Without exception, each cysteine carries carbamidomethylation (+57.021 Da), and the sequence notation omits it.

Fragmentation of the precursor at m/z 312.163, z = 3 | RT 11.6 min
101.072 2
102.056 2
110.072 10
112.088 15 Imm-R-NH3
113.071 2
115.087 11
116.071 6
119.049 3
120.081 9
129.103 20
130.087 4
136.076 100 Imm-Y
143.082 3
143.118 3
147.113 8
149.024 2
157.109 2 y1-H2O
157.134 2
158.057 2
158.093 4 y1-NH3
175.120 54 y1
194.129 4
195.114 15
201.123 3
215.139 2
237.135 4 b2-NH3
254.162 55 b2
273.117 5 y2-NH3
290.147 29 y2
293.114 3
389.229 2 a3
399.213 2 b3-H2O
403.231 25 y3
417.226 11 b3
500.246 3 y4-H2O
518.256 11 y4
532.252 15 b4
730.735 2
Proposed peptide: RPYDLDR
Match confidence: almost certain
Mods: none
Explained intensity: 74%
Bonds covered: 5 of 6
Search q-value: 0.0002
Order not fixed by the main ion series: R1-P2

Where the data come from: The material is from Homo sapiens. Conditions of this sample: strain: HEK293T; material: cell lysate; genotype: transient expression of GFP; treatment: GFP bait (control); medium: DMEM with 10% fetal bovine serum; extract: GFP-Trap pulldown. Digestion protease: trypsin. Fragmentation: HCD; instrument: Orbitrap Fusion Lumos.